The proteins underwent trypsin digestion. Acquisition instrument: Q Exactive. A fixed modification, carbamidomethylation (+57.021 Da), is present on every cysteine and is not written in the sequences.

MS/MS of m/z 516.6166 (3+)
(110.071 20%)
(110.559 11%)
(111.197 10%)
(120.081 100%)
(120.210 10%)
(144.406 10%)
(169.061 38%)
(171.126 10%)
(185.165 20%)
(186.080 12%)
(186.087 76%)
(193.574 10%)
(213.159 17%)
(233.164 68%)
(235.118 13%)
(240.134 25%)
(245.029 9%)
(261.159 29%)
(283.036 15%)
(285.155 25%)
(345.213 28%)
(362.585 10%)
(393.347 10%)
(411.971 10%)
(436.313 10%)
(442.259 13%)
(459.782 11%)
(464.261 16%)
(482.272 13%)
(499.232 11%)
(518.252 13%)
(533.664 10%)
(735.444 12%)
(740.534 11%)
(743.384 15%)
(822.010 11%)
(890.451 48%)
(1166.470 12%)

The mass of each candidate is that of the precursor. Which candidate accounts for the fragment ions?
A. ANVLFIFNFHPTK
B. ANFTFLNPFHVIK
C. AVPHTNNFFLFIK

Answer: A
How many b and y ions match? 6 for A, 1 for B and 0 for C.

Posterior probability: 0.99
Assigned peaks: 345.213 y_3, 482.272 y_4, 743.384 y_6, 890.451 y_7, 186.087 b_2, 285.155 b_3, 464.261 y_4-H2O, 169.061 b_2-NH3, 185.165 int VL-CO, 213.159 int VL, 233.164 int LF-CO, 235.118 int HP, 261.159 int LF, 110.071 imm H, 120.081 imm F